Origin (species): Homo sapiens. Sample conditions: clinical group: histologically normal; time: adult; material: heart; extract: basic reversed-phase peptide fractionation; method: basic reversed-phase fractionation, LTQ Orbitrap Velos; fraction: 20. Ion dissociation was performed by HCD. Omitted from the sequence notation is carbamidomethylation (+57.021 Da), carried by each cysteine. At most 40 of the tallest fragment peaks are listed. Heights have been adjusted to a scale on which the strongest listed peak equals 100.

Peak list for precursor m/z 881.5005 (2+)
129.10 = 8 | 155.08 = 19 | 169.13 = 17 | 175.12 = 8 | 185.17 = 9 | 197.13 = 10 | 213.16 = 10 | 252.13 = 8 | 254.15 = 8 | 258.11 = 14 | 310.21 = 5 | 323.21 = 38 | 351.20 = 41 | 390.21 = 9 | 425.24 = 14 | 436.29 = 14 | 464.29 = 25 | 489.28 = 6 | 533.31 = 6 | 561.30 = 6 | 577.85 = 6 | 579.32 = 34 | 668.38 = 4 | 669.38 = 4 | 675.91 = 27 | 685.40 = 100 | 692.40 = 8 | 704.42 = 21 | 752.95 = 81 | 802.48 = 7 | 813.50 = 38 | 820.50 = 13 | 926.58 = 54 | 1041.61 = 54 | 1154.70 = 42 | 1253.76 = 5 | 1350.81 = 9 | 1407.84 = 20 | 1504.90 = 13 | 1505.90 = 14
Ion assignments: 685.40 (y6), 752.95 (y14(2+)), 926.58 (y8), 1041.61 (y9), 1154.70 (y10), 351.20 (internal VPGP), 813.50 (y7), 579.32 (b11-17(2+)), 675.91 (y12(2+)), 464.29 (internal PGPVL), 704.42 (y13(2+)), 1407.84 (y13), 155.08 (internal PG), 169.13 (internal VP-28), 258.11 (b2), 425.24 (internal PVLD), 1505.90 (y14 iso1), 1504.90 (y14), 197.13 (internal VP), 213.16 (internal VL), 1350.81 (y12), 185.17 (internal VL-28), 390.21 (y3), 254.15 (internal VPG), 175.12 (y1), 252.13 (internal PGP), 802.48 (y15(2+)), 577.85 (y10(2+)), 489.28 (y4), 1253.76 (y11), 310.21 (internal PVL), 668.38 (y6-17)
Ranking: {"(+43.01)-DVPGPVLDLKPVVTNR": "99%"}
PTMs: carbamylation on the N-terminus
Formula: C78H132N22O24
Monoisotopic mass: 1760.9785 Da
Error: +4.5 ppm
Explained intensity: 88%
Cleavages seen: 13 of 15
Organism: Homo sapiens
Observed mass: 1760.986 Da
Stretches of unproven order: P11-V12, T14-N15